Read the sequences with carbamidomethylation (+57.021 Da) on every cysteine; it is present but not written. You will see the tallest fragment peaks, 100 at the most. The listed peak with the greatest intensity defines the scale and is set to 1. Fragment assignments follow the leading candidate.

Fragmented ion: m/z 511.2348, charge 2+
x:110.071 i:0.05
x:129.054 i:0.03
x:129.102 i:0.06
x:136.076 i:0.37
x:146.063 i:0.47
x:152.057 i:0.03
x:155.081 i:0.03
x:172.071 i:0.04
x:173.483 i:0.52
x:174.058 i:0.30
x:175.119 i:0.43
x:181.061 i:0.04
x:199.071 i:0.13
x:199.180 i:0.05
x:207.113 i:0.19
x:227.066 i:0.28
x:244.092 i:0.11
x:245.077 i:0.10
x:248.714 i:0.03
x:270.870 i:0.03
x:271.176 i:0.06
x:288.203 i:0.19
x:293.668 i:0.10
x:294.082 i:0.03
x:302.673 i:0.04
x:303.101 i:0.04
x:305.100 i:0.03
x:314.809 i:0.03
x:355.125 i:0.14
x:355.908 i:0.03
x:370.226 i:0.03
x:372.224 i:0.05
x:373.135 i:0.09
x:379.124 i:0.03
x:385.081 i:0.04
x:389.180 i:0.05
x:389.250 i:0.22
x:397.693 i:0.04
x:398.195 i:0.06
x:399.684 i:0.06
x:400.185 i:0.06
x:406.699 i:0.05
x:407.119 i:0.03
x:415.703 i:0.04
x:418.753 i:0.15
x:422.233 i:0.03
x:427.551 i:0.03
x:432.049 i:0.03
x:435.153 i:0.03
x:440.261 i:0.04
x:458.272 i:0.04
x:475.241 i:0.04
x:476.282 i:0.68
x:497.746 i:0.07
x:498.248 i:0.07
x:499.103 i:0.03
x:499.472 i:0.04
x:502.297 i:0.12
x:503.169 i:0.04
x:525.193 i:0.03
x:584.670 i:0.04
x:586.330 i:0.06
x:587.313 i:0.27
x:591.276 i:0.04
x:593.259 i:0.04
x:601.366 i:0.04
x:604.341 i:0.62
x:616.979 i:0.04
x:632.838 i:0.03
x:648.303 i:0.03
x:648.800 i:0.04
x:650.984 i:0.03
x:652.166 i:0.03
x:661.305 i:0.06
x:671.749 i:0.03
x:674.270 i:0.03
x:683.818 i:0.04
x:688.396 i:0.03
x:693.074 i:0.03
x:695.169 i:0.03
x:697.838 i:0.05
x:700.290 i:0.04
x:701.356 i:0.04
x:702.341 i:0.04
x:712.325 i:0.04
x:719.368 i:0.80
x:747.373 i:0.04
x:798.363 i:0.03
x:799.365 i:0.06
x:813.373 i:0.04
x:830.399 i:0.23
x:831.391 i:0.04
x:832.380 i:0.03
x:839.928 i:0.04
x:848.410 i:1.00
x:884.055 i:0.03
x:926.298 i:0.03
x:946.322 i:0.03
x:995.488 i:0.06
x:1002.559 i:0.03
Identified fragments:
146.063  a1
174.058  b1
175.119  y1
227.066  int ED-H2O
244.092  int DQ
245.077  int ED
271.176  y2-NH3
288.203  y2
293.668  y5-H2O++
302.673  y5++
303.101  b2
355.125  int EDQ-H2O
372.224  y3-NH3
373.135  int EDQ
389.250  y3
415.703  y7-H2O++
458.272  y4-H2O
476.282  y4
586.330  y5-H2O
587.313  y5-NH3
604.341  y5
701.356  y6-H2O
702.341  y6-NH3
719.368  y6
830.399  y7-H2O
831.391  y7-NH3
848.410  y7
Candidate: [Acetyl]-MEDQSTIR (confidence 99%)
PTMs: acetylation on the N-terminus
Mass error: +0.4 ppm
Intensity explained: 62%
Backbone bonds with an ion: 7 of 7
From protein: Gbp1p (GBP1, Q39568)

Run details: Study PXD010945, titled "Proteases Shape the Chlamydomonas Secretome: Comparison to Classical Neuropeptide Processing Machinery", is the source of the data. The sample under study is from Chlamydomonas reinhardtii. Conditions of this sample: material: soluble secretome of mating gametes; extract: SDS-PAGE gel slice, tryptic digest. Digestion of the proteins employed trypsin. Data were collected with HCD fragmentation on Orbitrap Fusion.